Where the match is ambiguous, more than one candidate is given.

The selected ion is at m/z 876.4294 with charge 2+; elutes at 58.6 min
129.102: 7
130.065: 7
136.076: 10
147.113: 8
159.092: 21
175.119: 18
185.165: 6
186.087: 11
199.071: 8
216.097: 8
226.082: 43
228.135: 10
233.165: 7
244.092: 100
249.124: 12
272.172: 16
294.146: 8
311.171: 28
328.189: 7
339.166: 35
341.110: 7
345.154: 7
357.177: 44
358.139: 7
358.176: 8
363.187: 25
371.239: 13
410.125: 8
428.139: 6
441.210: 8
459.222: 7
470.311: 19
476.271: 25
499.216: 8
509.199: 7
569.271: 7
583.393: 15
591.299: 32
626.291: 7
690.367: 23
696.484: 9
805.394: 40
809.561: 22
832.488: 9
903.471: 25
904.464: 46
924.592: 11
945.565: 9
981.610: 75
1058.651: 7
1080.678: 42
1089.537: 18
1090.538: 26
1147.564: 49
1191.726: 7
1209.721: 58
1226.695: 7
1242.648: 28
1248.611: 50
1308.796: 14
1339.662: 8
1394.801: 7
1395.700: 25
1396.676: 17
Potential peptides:
- ENLFTGWVDVDLSEK, probability 99%
Calculated mass: 1750.8414 Da
Matched intensity: 49%
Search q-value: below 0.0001
Precursor neutral mass: 1750.844 Da
Residues the ladder does not order: E1-N2, S13-E14
Fragment assignments: 147.113 y1, 363.187 y3, 476.271 y4, 591.299 y5, 690.367 y6, 805.394 y7, 904.464 y8, 1090.538 y9, 1147.564 y10, 1248.611 y11, 244.092 b2, 357.177 b3, 129.102 y1-H2O, 226.082 b2-H2O, 339.166 b3-H2O, 216.097 a2, 228.135 NL internal, 249.124 FT internal, 328.189 VDL internal, 345.154 TGW internal, 159.092 imm(W)
Looks chimeric with: ANGDSVEVGDLLLVVRP/2 at m/z 876.98, with 186.087 b2, 272.172 y2, 371.239 y3, 470.311 y4, 583.393 y5, 809.561 y7, 924.592 y8, 981.610 y9, 1080.678 y10, 1209.721 y11, 1308.796 y12

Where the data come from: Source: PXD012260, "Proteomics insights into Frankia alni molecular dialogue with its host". This one is from Frankia alni ACN14a. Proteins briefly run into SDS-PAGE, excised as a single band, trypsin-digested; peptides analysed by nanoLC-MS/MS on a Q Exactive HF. Recorded for this sample: strain: ACN14a. Proteins were subjected to digestion with trypsin.